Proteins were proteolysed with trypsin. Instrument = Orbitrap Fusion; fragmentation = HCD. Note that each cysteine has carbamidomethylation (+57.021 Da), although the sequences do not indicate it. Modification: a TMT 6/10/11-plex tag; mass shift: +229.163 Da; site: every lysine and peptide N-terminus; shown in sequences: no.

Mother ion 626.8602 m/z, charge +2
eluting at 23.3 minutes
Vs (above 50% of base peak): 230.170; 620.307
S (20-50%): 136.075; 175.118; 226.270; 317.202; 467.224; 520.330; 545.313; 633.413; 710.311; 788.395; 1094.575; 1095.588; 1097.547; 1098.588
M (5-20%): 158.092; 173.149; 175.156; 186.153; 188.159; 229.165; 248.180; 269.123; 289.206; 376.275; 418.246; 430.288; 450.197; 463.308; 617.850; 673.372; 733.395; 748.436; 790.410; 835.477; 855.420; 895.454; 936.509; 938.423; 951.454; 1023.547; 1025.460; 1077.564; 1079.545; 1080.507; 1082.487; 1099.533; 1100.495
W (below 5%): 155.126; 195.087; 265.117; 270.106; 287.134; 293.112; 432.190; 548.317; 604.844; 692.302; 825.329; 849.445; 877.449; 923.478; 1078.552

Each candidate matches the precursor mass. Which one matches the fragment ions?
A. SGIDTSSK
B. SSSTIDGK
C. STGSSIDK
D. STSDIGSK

Answer: D
In terms of matched b and y ions, the counts are 6 for A, 5 for B, 6 for C and 13 for D.

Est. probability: 0.99
What each peak is:
- 376.275: y1
- 463.308: y2
- 520.330: y3
- 633.413: y4
- 748.436: y5
- 835.477: y6
- 936.509: y7
- 317.202: b1
- 418.246: b2
- 620.307: b4
- 733.395: b5
- 790.410: b6
- 877.449: b7
- 289.206: a1
- 617.850: precursor-H2O^2+
- 230.170: intact tag